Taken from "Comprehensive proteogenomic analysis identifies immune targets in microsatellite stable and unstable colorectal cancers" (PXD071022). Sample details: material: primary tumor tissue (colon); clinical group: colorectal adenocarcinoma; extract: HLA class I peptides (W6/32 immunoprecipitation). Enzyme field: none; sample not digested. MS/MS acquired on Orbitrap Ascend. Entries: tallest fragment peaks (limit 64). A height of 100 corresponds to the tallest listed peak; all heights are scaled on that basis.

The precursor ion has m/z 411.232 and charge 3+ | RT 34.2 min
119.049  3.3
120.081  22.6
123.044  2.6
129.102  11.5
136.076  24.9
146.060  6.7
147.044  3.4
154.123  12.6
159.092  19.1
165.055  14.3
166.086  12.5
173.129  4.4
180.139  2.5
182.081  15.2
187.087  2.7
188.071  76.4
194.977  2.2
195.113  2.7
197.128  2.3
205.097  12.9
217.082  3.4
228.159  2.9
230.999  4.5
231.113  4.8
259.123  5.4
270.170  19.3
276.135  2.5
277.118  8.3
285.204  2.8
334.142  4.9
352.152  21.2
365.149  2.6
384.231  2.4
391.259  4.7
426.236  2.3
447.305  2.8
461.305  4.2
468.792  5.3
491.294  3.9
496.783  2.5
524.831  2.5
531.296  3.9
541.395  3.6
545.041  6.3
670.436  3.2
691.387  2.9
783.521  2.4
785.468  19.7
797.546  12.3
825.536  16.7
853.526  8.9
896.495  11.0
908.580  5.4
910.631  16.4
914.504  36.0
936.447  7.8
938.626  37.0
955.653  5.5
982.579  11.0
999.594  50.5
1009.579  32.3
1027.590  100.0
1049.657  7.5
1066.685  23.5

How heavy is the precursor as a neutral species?
With 1.00728 as the proton mass, (m/z − 1.00728) × 3 = 1230.674 Da.

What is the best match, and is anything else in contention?
RKKKEDELW
Certainty: very high, 99%
Not ruled out: none found

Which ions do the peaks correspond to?
imm. W	159.092
y1-H2O	187.087
y1	205.097
b2	285.204
b6-H2O 2+	384.231
b4	541.395
b5	670.436
b6	785.468
b7-H2O	896.495
b7	914.504
a8	999.594
b8-H2O	1009.579
b8	1027.590

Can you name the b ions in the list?
b2, b4, b5, b6, b7 and b8.

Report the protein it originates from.
Craniofacial development protein 1 (CFDP1, Q9UEE9), residues 106 to 114.

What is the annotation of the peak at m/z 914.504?
Peak at m/z 914.504, assigned b7: the first 7 residues (RKKKEDE), charge 1+.